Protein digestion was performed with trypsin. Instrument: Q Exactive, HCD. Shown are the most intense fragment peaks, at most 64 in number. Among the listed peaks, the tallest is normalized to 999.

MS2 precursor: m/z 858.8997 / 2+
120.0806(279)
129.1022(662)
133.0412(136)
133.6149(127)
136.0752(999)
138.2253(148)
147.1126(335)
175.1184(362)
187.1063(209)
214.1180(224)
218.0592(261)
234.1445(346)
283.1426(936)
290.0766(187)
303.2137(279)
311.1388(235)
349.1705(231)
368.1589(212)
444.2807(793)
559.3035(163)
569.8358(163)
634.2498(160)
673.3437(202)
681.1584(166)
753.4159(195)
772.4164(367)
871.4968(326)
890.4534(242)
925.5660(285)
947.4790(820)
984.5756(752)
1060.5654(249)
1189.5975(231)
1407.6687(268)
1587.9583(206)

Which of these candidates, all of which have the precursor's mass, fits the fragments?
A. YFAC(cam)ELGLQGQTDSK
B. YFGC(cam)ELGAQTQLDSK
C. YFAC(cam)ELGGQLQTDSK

Option B. Matches (b and y ions) = 4 for A, 9 for B and 4 for C.

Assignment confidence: secure
Peak assignments:
y1: 147.1126
y2: 234.1445
y3: 349.1705
y8: 890.4534
y9: 947.4790
y10: 1060.5654
y11: 1189.5975
b2: 311.1388
b3: 368.1589
y1-H2O: 129.1022
y6-H2O: 673.3437
a2: 283.1426
internal GC(cam): 218.0592
imm(F): 120.0806
imm(C(cam)): 133.0412
imm(Y): 136.0752